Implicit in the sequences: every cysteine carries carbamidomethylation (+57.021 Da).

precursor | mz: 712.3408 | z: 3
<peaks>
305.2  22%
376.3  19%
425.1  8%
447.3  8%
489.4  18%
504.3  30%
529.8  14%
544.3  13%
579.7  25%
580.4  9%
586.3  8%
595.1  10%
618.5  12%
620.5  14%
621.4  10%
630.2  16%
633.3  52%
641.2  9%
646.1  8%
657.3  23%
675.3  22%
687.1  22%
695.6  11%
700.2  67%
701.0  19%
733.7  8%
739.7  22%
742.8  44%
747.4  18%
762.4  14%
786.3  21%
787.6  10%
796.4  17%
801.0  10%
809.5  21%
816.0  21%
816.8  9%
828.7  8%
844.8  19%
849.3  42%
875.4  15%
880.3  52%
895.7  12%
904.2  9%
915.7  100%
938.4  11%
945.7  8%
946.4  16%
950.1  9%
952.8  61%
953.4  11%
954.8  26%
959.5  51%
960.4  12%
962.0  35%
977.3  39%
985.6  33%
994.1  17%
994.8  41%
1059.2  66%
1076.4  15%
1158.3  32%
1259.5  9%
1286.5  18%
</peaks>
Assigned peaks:
915.7: b(17)++
1059.2: b(9)
633.3: y(7)
880.3: b(16)++
959.5: b(18)++
742.8: b(13)-H2O++
849.3: y(9)
994.8: b(19)++
977.3: y(10)
962.0: y(18)++
1158.3: b(10)
504.3: y(6)
579.7: b(10)++
657.3: b(6)
675.3: y(13)++
739.7: y(14)++
305.2: y(3)
687.1: b(12)++
786.3: b(7)
376.3: y(4)
844.8: b(15)++
1286.5: b(11)
489.4: y(10)++
796.4: y(15)++
946.4: b(8)
1076.4: y(11)
762.4: y(8)
544.3: b(5)
595.1: y(12)++
904.2: y(17)++
586.3: y(12)-H2O++
447.3: y(5)
425.1: y(9)++
Best match: VIDSEIECIVQSEEGAASAK
Estimated probability: 0.99
Alternative assignments: nothing close
Calculated monoisotopic mass: 2134.0100 Da
Precursor mass error: -4.4 ppm
Intensity explained: 64%
Bonds covered: 17 of 19
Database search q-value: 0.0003
Neutral mass: 2134.001 Da

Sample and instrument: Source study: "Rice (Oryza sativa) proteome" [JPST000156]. In terms of species, the sample is from Oryza sativa. Tryptic digests of cultured rice cell proteins, optionally fractionated by SCX or IEF; nanoLC-MS/MS on an LTQ Orbitrap hybrid ion trap-orbitrap. The sample: material: undifferentiated cultured cells; extract: tryptic digest; fraction: IEF fraction 1. Proteolytic enzyme: trypsin. MS instrument: LTQ Orbitrap. Low-resolution MS/MS; allow 0.5 m/z on fragment masses.